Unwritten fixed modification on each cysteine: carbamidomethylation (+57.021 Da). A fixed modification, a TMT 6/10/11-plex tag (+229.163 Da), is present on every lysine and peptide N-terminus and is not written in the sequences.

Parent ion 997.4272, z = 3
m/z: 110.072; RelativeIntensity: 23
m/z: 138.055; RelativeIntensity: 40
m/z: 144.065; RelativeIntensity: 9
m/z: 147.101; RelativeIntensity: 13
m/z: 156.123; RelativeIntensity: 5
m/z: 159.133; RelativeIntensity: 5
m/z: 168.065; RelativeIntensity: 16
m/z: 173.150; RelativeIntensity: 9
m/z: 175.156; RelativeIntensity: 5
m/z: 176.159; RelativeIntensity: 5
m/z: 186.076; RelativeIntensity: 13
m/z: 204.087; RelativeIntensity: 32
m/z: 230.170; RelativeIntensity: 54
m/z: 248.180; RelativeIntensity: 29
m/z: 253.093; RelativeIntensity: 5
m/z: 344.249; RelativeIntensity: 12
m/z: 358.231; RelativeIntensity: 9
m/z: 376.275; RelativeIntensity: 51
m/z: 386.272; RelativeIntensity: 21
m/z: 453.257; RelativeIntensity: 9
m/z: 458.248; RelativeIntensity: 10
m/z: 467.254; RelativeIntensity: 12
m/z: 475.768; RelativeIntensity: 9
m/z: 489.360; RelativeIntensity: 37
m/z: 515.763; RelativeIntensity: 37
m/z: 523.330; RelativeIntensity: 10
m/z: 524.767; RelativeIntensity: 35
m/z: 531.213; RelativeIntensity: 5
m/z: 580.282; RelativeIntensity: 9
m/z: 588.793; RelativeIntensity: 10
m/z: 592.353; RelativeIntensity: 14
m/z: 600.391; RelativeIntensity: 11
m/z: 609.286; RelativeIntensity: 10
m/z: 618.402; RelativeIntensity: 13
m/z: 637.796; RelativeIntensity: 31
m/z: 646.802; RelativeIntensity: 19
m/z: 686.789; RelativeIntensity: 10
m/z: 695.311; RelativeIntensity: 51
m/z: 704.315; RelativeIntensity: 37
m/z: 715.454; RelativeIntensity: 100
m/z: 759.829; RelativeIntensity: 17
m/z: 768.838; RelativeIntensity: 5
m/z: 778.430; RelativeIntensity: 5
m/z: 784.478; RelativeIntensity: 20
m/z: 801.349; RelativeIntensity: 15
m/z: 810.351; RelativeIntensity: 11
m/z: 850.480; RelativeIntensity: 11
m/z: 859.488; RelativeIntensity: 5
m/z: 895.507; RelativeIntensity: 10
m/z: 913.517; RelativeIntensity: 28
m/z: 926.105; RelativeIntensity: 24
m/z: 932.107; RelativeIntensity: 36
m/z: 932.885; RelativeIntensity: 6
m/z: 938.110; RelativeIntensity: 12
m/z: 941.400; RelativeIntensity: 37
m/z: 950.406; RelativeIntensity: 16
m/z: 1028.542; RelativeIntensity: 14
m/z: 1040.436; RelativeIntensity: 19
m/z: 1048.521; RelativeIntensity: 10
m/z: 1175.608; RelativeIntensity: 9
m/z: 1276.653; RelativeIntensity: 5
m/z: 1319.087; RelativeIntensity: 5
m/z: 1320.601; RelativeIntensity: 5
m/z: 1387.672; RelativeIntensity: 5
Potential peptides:
1. RHS[Phospho]WHDEDDETFDES[Phospho]PELK [95%]
Elemental formula: C117[13C]8H184N30[15N]2O49P2 | Mass error: +0.8 ppm | Share of listed intensity explained: 57% | Protein: Protein piccolo (Pclo, Q9QYX7) | Neutral mass: 2989.260 Da | Order not fixed by the main ion series: S3-D8, D9-F12, D13-S15
Peak labels:
m/z: 110.072; RelativeIntensity: 23; annotation: immonium H
m/z: 138.055; RelativeIntensity: 40; annotation: none
m/z: 144.065; RelativeIntensity: 9; annotation: none
m/z: 147.101; RelativeIntensity: 13; annotation: none
m/z: 156.123; RelativeIntensity: 5; annotation: none
m/z: 159.133; RelativeIntensity: 5; annotation: none
m/z: 168.065; RelativeIntensity: 16; annotation: none
m/z: 173.150; RelativeIntensity: 9; annotation: none
m/z: 175.156; RelativeIntensity: 5; annotation: none
m/z: 176.159; RelativeIntensity: 5; annotation: none
m/z: 186.076; RelativeIntensity: 13; annotation: none
m/z: 204.087; RelativeIntensity: 32; annotation: none
m/z: 230.170; RelativeIntensity: 54; annotation: tag ion
m/z: 248.180; RelativeIntensity: 29; annotation: none
m/z: 253.093; RelativeIntensity: 5; annotation: internal HD
m/z: 344.249; RelativeIntensity: 12; annotation: none
m/z: 358.231; RelativeIntensity: 9; annotation: y4^2+
m/z: 376.275; RelativeIntensity: 51; annotation: y1
m/z: 386.272; RelativeIntensity: 21; annotation: b1
m/z: 453.257; RelativeIntensity: 9; annotation: none
m/z: 458.248; RelativeIntensity: 10; annotation: b5-H3PO4^2+
m/z: 467.254; RelativeIntensity: 12; annotation: none
m/z: 475.768; RelativeIntensity: 9; annotation: none
m/z: 489.360; RelativeIntensity: 37; annotation: y2
m/z: 515.763; RelativeIntensity: 37; annotation: b6-H3PO4^2+
m/z: 523.330; RelativeIntensity: 10; annotation: b2
m/z: 524.767; RelativeIntensity: 35; annotation: none
m/z: 531.213; RelativeIntensity: 5; annotation: none
m/z: 580.282; RelativeIntensity: 9; annotation: b7-H3PO4^2+
m/z: 588.793; RelativeIntensity: 10; annotation: none
m/z: 592.353; RelativeIntensity: 14; annotation: b3-H3PO4
m/z: 600.391; RelativeIntensity: 11; annotation: y3-H2O
m/z: 609.286; RelativeIntensity: 10; annotation: none
m/z: 618.402; RelativeIntensity: 13; annotation: y3
m/z: 637.796; RelativeIntensity: 31; annotation: b8-H3PO4^2+
m/z: 646.802; RelativeIntensity: 19; annotation: none
m/z: 686.789; RelativeIntensity: 10; annotation: b8^2+
m/z: 695.311; RelativeIntensity: 51; annotation: b9-H3PO4^2+
m/z: 704.315; RelativeIntensity: 37; annotation: none
m/z: 715.454; RelativeIntensity: 100; annotation: y4
m/z: 759.829; RelativeIntensity: 17; annotation: b10-H3PO4^2+
m/z: 768.838; RelativeIntensity: 5; annotation: none
m/z: 778.430; RelativeIntensity: 5; annotation: b4-H3PO4
m/z: 784.478; RelativeIntensity: 20; annotation: y5-H3PO4
m/z: 801.349; RelativeIntensity: 15; annotation: y11-NH3^2+
m/z: 810.351; RelativeIntensity: 11; annotation: b11-H3PO4^2+
m/z: 850.480; RelativeIntensity: 11; annotation: none
m/z: 859.488; RelativeIntensity: 5; annotation: none
m/z: 895.507; RelativeIntensity: 10; annotation: none
m/z: 913.517; RelativeIntensity: 28; annotation: y6-H3PO4
m/z: 926.105; RelativeIntensity: 24; annotation: none
m/z: 932.107; RelativeIntensity: 36; annotation: none
m/z: 932.885; RelativeIntensity: 6; annotation: b12^2+
m/z: 938.110; RelativeIntensity: 12; annotation: none
m/z: 941.400; RelativeIntensity: 37; annotation: b13-H3PO4^2+
m/z: 950.406; RelativeIntensity: 16; annotation: none
m/z: 1028.542; RelativeIntensity: 14; annotation: y7-H3PO4
m/z: 1040.436; RelativeIntensity: 19; annotation: none
m/z: 1048.521; RelativeIntensity: 10; annotation: none
m/z: 1175.608; RelativeIntensity: 9; annotation: y8-H3PO4
m/z: 1276.653; RelativeIntensity: 5; annotation: y9-H3PO4
m/z: 1319.087; RelativeIntensity: 5; annotation: none
m/z: 1320.601; RelativeIntensity: 5; annotation: none
m/z: 1387.672; RelativeIntensity: 5; annotation: none

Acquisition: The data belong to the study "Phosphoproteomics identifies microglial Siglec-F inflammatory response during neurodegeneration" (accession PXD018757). The sample analysed here came from Mus musculus. Digestion: trypsin. For these spectra the fragmentation method was HCD.